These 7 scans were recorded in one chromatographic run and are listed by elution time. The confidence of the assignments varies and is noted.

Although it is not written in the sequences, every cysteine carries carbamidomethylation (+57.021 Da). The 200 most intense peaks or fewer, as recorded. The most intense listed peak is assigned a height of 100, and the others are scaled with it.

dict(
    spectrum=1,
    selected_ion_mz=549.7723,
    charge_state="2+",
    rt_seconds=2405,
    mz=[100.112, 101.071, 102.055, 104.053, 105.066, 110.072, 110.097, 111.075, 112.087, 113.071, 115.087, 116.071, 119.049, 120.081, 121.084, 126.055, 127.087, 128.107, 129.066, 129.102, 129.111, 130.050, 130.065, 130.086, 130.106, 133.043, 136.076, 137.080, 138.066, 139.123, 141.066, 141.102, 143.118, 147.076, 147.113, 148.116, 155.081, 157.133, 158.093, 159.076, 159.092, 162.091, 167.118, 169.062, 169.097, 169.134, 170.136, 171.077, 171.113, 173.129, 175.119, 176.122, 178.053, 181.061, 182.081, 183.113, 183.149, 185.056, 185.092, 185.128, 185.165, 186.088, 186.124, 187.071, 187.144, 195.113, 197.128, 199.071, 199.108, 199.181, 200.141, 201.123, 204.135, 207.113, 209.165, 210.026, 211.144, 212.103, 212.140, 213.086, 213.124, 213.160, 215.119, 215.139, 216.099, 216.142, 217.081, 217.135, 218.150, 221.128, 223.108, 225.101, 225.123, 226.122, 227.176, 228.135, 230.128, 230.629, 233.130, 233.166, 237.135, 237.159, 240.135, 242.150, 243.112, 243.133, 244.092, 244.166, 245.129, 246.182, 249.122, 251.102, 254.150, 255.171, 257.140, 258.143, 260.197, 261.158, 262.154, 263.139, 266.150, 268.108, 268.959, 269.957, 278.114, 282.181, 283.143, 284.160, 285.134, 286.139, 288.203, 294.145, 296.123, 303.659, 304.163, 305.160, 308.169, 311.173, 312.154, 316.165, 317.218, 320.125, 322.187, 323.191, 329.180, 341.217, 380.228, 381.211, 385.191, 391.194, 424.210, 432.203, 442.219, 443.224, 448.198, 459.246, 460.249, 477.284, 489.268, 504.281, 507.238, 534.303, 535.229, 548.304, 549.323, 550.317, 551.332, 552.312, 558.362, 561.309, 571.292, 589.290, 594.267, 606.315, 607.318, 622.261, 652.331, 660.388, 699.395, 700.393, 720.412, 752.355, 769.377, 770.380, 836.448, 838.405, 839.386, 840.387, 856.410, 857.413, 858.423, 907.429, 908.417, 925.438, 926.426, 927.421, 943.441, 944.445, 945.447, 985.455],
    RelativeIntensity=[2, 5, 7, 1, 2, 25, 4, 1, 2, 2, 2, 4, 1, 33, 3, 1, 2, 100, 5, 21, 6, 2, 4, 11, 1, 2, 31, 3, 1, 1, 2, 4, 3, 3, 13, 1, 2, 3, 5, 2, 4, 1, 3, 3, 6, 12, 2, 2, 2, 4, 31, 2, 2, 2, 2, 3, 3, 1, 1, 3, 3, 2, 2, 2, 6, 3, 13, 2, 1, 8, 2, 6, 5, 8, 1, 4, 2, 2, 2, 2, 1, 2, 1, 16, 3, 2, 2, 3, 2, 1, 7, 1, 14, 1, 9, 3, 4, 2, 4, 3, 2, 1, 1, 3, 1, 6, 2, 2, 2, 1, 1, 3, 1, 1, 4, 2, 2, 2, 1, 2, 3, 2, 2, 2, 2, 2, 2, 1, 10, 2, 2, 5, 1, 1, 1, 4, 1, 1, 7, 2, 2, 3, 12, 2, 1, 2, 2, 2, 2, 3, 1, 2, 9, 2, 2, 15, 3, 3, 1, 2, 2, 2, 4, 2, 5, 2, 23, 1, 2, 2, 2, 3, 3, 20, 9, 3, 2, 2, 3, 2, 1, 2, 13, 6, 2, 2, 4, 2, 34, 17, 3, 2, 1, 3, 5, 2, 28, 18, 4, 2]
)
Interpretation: (+42.01)-LSSYFHFR (0.99)
Taxon: Homo sapiens
Fragment ions:
Imm-H	110.07
Imm-H M+1	111.08
Imm-R-NH3	112.09
Imm-F	120.08
Imm-F M+1	121.08
a1+	128.11
a1+ M+1	129.11
Imm-Y	136.08
Imm-Y M+1	137.08
y1-NH3+	158.09
y1+	175.12
y1+ M+1	176.12
a2+	215.14
a2+ M+1	216.14
internal-SY-CO	223.11
b2-H2O+	225.12
b2+	243.13
internal-SY	251.10
internal-FH-CO	257.14
internal-FH-CO M+1	258.14
internal-FH	285.13
internal-FH M+1	286.14
y4++	303.66
y2-NH3+	305.16
b3-H2O+	312.15
y2+	322.19
y2+ M+1	323.19
y5++	385.19
internal-FHF	432.20
y3-NH3+	442.22
y3-NH3+ M+1	443.22
internal-YFH	448.20
y3+	459.25
y3+ M+1	460.25
internal-SYFH	535.23
y4-NH3+	589.29
y4+	606.32
y4+ M+1	607.32
y5-NH3+	752.36
y5+	769.38
y5+ M+1	770.38
y6-H2O+	838.41
y6-NH3+	839.39
y6-NH3+ M+1	840.39
y6+	856.41
y6+ M+1	857.41
y6+ M+2	858.42
y7-H2O+	925.44
y7+	943.44
y7+ M+1	944.45
y7+ M+2	945.45

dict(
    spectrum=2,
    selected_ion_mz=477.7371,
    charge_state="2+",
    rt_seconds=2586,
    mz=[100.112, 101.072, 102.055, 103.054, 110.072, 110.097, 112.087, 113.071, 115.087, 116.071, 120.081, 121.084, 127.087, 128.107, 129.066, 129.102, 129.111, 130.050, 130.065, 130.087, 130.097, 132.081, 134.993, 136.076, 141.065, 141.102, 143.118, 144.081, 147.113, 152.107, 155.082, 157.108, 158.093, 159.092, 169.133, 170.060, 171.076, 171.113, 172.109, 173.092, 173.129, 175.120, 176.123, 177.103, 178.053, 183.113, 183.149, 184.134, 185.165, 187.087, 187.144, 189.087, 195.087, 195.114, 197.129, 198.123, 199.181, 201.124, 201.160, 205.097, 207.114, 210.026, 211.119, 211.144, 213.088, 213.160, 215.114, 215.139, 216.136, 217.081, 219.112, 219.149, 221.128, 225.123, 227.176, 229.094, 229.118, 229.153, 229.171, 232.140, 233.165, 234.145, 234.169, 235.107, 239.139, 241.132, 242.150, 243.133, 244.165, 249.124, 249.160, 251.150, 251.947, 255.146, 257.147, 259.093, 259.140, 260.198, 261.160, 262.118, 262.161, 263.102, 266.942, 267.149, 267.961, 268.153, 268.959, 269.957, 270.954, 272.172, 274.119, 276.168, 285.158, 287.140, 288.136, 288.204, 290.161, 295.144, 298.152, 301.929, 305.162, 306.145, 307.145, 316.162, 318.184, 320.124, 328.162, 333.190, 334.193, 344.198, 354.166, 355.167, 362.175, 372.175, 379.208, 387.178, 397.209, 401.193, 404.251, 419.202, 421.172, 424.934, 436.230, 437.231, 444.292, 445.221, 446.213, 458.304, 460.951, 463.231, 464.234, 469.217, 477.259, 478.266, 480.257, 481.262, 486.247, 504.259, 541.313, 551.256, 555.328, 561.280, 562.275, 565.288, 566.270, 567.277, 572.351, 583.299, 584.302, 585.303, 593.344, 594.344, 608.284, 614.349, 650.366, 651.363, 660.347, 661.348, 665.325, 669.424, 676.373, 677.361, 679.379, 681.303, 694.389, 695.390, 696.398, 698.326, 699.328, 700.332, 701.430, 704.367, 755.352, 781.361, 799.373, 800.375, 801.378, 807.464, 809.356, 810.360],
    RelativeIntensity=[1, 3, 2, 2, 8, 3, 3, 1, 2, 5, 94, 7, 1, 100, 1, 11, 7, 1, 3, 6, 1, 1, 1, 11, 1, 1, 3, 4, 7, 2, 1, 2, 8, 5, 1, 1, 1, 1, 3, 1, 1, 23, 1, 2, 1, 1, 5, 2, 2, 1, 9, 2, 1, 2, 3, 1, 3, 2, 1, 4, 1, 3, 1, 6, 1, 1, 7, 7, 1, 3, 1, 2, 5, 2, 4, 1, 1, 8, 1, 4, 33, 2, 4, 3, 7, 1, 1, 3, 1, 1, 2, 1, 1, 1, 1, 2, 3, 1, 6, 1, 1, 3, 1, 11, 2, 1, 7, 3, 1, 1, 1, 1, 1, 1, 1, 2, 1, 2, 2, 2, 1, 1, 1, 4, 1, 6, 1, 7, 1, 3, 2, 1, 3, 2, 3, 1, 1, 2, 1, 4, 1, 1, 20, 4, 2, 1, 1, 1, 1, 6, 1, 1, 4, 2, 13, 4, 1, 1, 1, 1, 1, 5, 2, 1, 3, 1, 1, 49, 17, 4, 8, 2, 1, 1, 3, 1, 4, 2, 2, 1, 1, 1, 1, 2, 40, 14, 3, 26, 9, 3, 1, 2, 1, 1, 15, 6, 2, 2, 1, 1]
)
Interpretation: (+42.01)-LTDFGFGR (0.99)
Taxon: Homo sapiens
Fragment ions:
Imm-R-NH3	112.09
Imm-F	120.08
Imm-F M+1	121.08
a1+	128.11
a1+ M+1	129.11
y1-H2O+	157.11
y1-NH3+	158.09
y1+	175.12
y1+ M+1	176.12
internal-FG-CO	177.10
internal-TD-CO	189.09
internal-FG	205.10
y2-NH3+	215.11
internal-TD	217.08
a2+	229.15
y2+	232.14
internal-DF-CO	235.11
b2-H2O+	239.14
b2+	257.15
internal-GFG	262.12
internal-DF	263.10
internal-DFG	320.12
b3-H2O+	354.17
b3+	372.18
y3+	379.21
y4-NH3+	419.20
internal-TDFG	421.17
y4+	436.23
y4+ M+1	437.23
y5-NH3+	566.27
y5-NH3+ M+1	567.28
y5+	583.30
y5+ M+1	584.30
y5+ M+2	585.30
y6-NH3+	681.30
y6+	698.33
y6+ M+1	699.33
y6+ M+2	700.33
y7-H2O+	781.36
y7+	799.37
y7+ M+1	800.38
y7+ M+2	801.38

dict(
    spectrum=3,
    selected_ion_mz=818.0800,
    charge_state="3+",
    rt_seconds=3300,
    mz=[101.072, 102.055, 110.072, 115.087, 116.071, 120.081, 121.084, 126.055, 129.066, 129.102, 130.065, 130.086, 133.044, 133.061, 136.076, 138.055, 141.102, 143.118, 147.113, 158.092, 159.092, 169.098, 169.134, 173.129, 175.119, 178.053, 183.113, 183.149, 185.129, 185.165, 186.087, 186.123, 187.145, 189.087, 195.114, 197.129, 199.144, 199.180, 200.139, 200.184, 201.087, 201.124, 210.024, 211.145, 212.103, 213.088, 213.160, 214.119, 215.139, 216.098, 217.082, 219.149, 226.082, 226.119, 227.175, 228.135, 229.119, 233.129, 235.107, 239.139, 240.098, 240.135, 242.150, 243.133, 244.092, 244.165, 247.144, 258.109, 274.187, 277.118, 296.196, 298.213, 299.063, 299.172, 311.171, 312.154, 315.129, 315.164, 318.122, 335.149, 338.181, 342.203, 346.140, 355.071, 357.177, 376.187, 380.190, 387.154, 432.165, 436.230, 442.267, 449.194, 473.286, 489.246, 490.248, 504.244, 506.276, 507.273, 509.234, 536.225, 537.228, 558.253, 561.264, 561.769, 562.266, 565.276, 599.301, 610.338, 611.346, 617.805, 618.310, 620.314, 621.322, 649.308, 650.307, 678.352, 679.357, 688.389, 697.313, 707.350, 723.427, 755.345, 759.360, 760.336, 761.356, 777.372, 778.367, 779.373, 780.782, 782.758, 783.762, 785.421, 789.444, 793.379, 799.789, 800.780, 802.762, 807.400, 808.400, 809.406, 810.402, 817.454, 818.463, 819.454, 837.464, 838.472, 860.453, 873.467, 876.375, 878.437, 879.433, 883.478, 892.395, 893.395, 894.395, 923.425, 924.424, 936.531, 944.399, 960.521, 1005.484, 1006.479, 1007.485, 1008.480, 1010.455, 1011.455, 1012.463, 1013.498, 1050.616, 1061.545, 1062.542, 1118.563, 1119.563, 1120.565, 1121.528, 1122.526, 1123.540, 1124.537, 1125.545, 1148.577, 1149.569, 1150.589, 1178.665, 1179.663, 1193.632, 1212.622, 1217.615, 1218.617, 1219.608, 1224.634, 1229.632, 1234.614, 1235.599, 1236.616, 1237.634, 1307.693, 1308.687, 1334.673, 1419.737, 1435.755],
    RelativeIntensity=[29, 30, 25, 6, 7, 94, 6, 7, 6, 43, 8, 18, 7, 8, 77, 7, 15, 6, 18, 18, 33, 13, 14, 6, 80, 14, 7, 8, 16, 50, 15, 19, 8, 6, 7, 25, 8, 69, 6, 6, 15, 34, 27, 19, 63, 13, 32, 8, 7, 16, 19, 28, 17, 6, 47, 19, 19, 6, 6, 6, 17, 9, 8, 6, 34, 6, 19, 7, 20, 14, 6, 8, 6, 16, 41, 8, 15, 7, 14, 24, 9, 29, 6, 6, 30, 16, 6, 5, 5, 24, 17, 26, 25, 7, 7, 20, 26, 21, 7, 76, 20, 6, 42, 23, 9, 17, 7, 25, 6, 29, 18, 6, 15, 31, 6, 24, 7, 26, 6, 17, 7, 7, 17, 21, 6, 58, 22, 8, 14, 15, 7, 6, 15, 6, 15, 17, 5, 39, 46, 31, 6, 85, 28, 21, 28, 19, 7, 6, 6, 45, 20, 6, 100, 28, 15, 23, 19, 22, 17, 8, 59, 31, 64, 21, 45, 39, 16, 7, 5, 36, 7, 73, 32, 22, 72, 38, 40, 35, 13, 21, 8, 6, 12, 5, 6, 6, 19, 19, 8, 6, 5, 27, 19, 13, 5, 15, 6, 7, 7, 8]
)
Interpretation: NAIHELEAENLVLIDQLSNCR isolated at M+1 (0.90)
Taxon: Homo sapiens
Fragment ions:
Imm-Q	101.07
Imm-E	102.06
Imm-H	110.07
Imm-C(cam)	133.04
a2+	158.09
y1+	175.12
b2+	186.09
b3+	299.17
internal-AEN	315.13
y2-NH3+	318.12
y2+	335.15
internal-LID	342.20
internal-ENL	357.18
y3-NH3+	432.17
b4+	436.23
y3+	449.19
b9++	504.24
internal-HELE	509.23
y4+	536.23
y4+ M+1	537.23
b10++	561.26
b10++ M+1	561.77
b10++ M+2	562.27
b5+	565.28
b11++	617.81
b11++ M+1	618.31
y5+	649.31
y5+ M+1	650.31
b6+	678.35
b6+ M+1	679.36
y6-H2O+	759.36
y6-NH3+	760.34
y6+	777.37
b7+	807.40
b7+ M+1	808.40
b7+ M+2	809.41
b7+ M+3	810.40
b8+	878.44
b8+ M+1	879.43
y7+	892.40
y7+ M+1	893.40
y7+ M+2	894.40
y8+	1005.48
y8+ M+1	1006.48
b9+	1007.49
b9+ M+1	1008.48
y9+	1118.56
y9+ M+1	1119.56
y9+ M+2	1120.57
b10+	1121.53
b10+ M+1	1122.53
b11+	1234.61

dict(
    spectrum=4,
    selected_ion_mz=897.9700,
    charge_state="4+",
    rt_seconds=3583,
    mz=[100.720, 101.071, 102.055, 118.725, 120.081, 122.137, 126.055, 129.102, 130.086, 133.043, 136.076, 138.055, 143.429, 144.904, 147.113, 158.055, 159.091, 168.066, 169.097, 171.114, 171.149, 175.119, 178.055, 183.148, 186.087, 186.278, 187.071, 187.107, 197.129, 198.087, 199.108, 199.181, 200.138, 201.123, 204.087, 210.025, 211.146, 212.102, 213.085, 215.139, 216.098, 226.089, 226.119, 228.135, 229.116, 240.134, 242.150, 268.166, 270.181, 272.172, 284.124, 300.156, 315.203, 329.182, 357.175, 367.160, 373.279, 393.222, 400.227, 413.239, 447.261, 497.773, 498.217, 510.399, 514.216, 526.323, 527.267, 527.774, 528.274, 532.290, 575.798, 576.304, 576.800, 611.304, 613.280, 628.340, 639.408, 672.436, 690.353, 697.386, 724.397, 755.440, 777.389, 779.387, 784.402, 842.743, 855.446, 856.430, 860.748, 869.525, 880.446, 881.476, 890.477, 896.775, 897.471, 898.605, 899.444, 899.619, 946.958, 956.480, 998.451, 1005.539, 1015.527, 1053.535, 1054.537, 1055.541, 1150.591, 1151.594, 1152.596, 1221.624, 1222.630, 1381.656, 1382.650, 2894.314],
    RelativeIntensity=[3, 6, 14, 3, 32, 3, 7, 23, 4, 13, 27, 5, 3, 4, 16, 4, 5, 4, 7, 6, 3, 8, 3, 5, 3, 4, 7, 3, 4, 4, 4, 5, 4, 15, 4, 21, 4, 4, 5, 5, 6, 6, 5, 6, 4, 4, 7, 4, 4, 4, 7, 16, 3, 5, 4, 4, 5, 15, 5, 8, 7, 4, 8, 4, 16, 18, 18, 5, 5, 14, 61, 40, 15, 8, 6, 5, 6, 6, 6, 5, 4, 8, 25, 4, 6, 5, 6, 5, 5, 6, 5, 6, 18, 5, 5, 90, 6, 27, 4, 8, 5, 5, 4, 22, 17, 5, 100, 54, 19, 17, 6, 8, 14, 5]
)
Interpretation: QSLGELIGTLNAAKVPADTEVVCAPPTAYIDFAR isolated at M+1 (0.75); QSLGELIGTLN(+0.98)AAKVPADTEVVCAPPTAYIDFAR (0.15)
The extra dalton could be deamidation or an isotope peak.
Taxon: Homo sapiens
Fragment ions under the best match:
a1+	101.07
Imm-E	102.06
Imm-F	120.08
Imm-C(cam)	133.04
Imm-Y	136.08
internal-PA	169.10
internal-LG	171.11
y1+	175.12
internal-NA	186.09
internal-GE	187.07
internal-VP	197.13
b2-H2O+	198.09
internal-PT	199.11
internal-AK	200.14
internal-SL	201.12
internal-TL	215.14
b2+	216.10
internal-LN	228.14
internal-EV	229.12
internal-VPA	268.17
internal-PAD	284.12
internal-LGE	300.16
b3+	329.18
y3+	393.22
internal-LGEL	413.24
b5-NH3+	498.22
internal-PADTE	514.22
y9++	527.27
y9++ M+1	527.77
y9++ M+2	528.27
y10++	575.80
y10++ M+1	576.30
b6-NH3+	611.30
internal-PADTEV	613.28
b7-NH3+	724.40
y6+	784.40
y7+	855.45
b9-H2O+	881.48
y8+	956.48
y9+	1053.54
y9+ M+1	1054.54
y9+ M+2	1055.54
y10+	1150.59
y10+ M+1	1151.59
y10+ M+2	1152.60
y11+	1221.62
y11+ M+1	1222.63
y12+	1381.66
y12+ M+1	1382.65

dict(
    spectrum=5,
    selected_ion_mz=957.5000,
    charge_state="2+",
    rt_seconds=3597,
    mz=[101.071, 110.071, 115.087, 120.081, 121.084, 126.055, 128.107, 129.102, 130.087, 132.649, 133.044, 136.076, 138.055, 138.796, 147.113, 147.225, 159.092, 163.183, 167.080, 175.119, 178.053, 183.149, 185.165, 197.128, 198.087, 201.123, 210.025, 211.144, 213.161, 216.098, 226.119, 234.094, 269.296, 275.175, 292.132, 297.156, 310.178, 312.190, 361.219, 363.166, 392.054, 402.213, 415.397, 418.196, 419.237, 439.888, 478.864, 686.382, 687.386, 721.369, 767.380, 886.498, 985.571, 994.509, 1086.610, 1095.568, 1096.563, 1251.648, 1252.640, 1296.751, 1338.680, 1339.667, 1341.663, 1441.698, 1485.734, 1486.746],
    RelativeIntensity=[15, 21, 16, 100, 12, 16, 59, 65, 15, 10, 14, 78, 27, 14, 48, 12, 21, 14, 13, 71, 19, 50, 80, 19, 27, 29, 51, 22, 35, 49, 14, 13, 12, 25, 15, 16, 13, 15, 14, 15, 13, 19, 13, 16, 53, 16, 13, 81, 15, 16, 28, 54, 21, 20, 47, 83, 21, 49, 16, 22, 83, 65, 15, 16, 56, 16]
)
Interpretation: LVNTFSGVTNLFSNPFR isolated at M+1 (0.90)
Taxon: Homo sapiens
Fragment ions:
Imm-F	120.08
Imm-F M+1	121.08
y1+	175.12
a2+	185.17
b2+	213.16
b3-NH3+	310.18
internal-NTF	363.17
y3-NH3+	402.21
y3+	419.24
y6+	767.38
y8+	994.51
y9+	1095.57
y9+ M+1	1096.56
y11+	1251.65
y12+	1338.68
y13+	1485.73
y13+ M+1	1486.75

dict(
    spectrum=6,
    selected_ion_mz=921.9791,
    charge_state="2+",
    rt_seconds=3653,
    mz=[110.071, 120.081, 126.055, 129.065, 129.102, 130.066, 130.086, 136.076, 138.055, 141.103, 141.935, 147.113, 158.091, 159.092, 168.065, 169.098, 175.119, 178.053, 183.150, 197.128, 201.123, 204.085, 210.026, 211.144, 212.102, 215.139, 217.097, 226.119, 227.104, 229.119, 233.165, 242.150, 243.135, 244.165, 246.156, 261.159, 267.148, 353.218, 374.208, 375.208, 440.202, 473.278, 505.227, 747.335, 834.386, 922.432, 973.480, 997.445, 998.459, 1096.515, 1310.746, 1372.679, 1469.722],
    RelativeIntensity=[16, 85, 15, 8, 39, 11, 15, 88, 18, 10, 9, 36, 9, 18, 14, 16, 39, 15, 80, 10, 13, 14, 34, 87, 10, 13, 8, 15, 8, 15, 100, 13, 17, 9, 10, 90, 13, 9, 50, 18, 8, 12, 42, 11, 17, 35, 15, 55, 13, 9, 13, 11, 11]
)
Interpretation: LFLPLYVYSLEN(+0.98)QDK (0.55); LFLPLYVYSLENQ(+0.98)DK (0.45)
These differ only in where the modification sits.
Taxon: Homo sapiens
Fragment ions under the best match:
Imm-F	120.08
y1-H2O+	129.10
y1-NH3+	130.09
Imm-Y	136.08
y1+	147.11
internal-LP-CO	183.15
internal-SL	201.12
internal-LP	211.14
internal-LE-CO	215.14
a2+	233.17
internal-LE	243.14
b2+	261.16
internal-PLY	374.21
internal-PLY M+1	375.21
internal-PLYV	473.28
y4+	505.23
y7+	834.39
y8+	997.45
y9+	1096.52
y11+	1372.68
y12+	1469.72

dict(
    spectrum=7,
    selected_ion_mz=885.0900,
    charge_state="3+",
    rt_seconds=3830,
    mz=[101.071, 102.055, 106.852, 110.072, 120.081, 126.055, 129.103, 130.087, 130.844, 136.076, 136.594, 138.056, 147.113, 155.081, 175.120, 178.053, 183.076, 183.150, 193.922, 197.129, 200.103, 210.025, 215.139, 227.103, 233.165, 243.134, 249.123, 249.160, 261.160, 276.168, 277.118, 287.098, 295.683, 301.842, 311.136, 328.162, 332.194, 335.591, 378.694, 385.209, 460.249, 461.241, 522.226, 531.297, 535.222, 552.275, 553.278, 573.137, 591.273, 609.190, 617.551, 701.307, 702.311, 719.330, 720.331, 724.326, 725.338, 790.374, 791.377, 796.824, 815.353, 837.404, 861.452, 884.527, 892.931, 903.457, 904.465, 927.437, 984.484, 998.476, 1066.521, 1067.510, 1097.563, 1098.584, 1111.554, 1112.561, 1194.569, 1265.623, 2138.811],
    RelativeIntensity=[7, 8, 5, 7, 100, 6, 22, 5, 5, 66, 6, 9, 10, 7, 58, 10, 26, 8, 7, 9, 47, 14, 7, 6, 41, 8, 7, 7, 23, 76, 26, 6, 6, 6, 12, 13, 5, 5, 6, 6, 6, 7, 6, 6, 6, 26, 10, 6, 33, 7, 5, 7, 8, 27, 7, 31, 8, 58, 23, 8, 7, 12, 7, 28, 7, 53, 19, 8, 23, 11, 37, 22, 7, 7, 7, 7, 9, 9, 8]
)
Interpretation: AQQLEEDIALFEAQYLAQAEDTR isolated at M+1 (0.85); AQQLEEDIALFEAQ(+0.98)YLAQAEDTR (0.05)
Taxon: Homo sapiens
Fragment ions under the best match:
Imm-Q	101.07
Imm-E	102.06
Imm-F	120.08
Imm-Y	136.08
y1+	175.12
b2-NH3+	183.08
b2+	200.10
internal-LE-CO	215.14
internal-LF-CO	233.17
internal-LE	243.13
internal-FE-CO	249.12
internal-LF	261.16
y2+	276.17
internal-FE	277.12
b3-NH3+	311.14
b3+	328.16
internal-ALFE	461.24
b5-H2O+	552.28
b5-H2O+ M+1	553.28
y5+	591.27
y6-NH3+	702.31
y6+	719.33
y6+ M+1	720.33
y7+	790.37
y7+ M+1	791.38
y8+	903.46
y8+ M+1	904.47
b8+	927.44
b9+	998.48
y9+	1066.52
b10+	1111.55
b10+ M+1	1112.56
y10+	1194.57
y11+	1265.62

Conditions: The sample was taken from Homo sapiens. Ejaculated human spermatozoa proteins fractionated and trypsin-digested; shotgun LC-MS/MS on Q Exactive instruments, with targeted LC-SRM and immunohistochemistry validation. Sample conditions: material: ejaculated spermatozoa. The digest was prepared with trypsin. Fragmentation | HCD.